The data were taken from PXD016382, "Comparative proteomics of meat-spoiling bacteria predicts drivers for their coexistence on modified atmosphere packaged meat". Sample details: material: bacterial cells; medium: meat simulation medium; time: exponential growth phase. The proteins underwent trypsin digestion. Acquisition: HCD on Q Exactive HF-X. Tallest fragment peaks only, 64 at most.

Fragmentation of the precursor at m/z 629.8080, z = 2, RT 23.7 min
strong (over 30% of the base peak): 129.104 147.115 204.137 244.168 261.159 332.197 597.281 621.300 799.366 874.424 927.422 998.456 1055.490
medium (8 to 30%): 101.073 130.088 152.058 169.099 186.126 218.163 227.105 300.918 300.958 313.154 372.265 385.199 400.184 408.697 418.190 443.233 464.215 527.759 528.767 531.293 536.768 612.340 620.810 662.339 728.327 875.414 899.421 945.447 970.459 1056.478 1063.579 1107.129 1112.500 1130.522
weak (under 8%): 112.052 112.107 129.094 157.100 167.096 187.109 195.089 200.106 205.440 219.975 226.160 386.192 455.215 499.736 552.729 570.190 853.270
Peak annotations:
y1	147.115
y2	204.137
y3	261.159
y4	332.197
y6	531.293
y7	662.339
y9	874.424
b5	385.199
b7	597.281
b8	728.327
b9	799.366
b9++	400.184
b10	927.422
b10++	464.215
b11	998.456
b11++	499.736
b12	1055.490
b13	1112.500
y1-H2O	129.104
y1-NH3	130.088
y2-H2O	186.126
y2-NH3	187.109
y5-NH3	443.233
b10-H2O++	455.215
a10	899.421
a11	970.459
p-H2O++	620.810
p-NH3++	621.300
internal-AQ	200.106
imm. Q	101.073
Ranked matches:
- GGGGRPDMAQAGGK (99%)
Mods: none | Calculated monoisotopic mass: 1257.5884 Da | Matched intensity: 70% | Cleavages seen: 8 of 13 | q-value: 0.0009 | Residues whose order the peaks leave open: G1-R5, P6-D7